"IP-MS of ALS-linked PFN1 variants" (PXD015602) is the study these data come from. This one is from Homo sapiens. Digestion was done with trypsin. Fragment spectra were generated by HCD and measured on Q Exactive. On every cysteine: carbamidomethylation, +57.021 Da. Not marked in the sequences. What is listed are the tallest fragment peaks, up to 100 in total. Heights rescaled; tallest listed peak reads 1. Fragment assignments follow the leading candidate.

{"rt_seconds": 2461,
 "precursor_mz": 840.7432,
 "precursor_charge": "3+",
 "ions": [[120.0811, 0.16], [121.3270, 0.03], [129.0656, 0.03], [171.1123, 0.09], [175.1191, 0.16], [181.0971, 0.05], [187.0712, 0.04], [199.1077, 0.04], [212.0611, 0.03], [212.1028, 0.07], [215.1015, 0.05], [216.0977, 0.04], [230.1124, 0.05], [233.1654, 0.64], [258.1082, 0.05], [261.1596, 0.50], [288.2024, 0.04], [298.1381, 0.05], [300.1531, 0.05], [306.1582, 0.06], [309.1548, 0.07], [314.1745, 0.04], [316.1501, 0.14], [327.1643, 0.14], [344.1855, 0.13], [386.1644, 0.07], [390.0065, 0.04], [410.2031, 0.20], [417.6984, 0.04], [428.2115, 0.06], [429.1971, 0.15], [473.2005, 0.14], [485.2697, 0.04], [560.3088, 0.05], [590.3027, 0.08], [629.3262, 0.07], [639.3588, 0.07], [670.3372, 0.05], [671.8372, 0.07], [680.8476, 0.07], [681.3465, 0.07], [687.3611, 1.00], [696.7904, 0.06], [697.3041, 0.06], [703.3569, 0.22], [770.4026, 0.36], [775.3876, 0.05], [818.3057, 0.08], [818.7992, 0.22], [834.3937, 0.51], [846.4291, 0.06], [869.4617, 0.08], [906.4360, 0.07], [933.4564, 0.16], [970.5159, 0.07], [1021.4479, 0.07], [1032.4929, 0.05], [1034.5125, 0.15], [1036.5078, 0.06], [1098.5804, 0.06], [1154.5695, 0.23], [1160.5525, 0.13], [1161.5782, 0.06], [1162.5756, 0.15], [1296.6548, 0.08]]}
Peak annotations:
175.1191	y1
306.1582	y2
590.3027	y5
687.3611	y6
344.1855	y6(2+)
834.3937	y7
417.6984	y7(2+)
933.4564	y8
1034.5125	y9
1162.5756	y10
680.8476	y12(2+)
261.1596	b2
560.3088	b5
775.3876	b7
846.4291	b8
1032.4929	b10
1160.5525	b11
670.3372	y6-NH3
869.4617	y8-CH4SO
970.5159	y9-CH4SO
671.8372	y12-H2O(2+)
629.3262	b6-H2O
233.1654	a2
129.0656	internal AG
171.1123	internal IG
181.0971	internal PT-H2O
187.0712	internal GE
199.1077	internal PT
212.1028	internal TQ-H2O
216.0977	internal SQ
230.1124	internal TQ
258.1082	internal EQ
300.1531	internal IGE
309.1548	internal QPT-H2O
327.1643	internal QPT
386.1644	internal QAGE
428.2115	internal PTQT
120.0811	imm F
681.3465	y12(2+) iso1
Call: FIIGESQAGEQPTQTVM(ox)PGQVMR (0.99)
Modified residues: oxidation on M17
Formula: C107H174N30O36S2
Monoisotopic mass: 2519.2148 Da
Error: -2.8 ppm
Protein match: Gephyrin (GPHN, Q9NQX3)
Taxon: Homo sapiens
Neutral mass: 2519.208 Da
Residues whose order the peaks leave open: F1-I2, I3-E5, S6-Q7, G9-E10, P12-T13, G19-V21